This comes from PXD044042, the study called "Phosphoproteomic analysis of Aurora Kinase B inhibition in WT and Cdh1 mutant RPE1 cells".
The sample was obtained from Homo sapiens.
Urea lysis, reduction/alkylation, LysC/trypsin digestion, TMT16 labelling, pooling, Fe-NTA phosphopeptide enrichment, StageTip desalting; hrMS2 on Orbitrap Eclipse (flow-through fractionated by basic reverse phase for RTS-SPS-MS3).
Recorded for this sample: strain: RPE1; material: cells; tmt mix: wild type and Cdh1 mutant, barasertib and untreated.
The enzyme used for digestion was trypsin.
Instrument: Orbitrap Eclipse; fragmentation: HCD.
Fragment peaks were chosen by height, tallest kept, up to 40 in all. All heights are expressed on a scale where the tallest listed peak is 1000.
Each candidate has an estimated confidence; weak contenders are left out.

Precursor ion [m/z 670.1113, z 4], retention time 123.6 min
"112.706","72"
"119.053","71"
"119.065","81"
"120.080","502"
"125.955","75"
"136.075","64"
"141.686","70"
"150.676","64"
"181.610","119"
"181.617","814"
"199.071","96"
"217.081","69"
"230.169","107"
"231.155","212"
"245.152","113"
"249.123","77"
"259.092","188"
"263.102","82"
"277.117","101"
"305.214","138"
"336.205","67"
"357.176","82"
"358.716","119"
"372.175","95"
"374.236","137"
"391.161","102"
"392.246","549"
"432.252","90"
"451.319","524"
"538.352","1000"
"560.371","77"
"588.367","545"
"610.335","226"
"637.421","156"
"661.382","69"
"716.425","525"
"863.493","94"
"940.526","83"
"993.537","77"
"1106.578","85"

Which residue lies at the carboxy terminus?
K (lysine).

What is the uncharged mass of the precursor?
From (m/z − 1.00728) × 4 we get 2676.416 Da.

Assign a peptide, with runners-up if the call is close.
(tmtpro)-SPVQFENLEEIFDTSVSK(tmtpro) (prob. 99%)

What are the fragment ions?
120.080 [Imm-F] | 199.071 [DT-H2O internal] | 217.081 [DT internal] | 249.123 [FE-CO internal] | 259.092 [EE internal] | 263.102 [FD internal] | 277.117 [FE internal] | 305.214 [whole tag] | 357.176 [ENL internal] | 372.175 [LEE internal] | 391.161 [FEN internal] | 392.246 [b1] | 451.319 [y1] | 538.352 [y2] | 560.371 [a3] | 588.367 [b3] | 637.421 [y3] | 716.425 [b4] | 863.493 [b5] | 940.526 [y6] | 1106.578 [b7]

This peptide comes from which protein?
Dystonin (DST, Q03001), residues 2919 to 2936.

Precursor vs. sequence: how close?
The expected m/z is 670.1109, making the error +0.6 ppm.

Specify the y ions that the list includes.
y1, y2, y3 and y6.

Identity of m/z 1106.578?
m/z 1106.578 is identified as b7, representing the first 7 residues (SPVQFEN), charge 1+.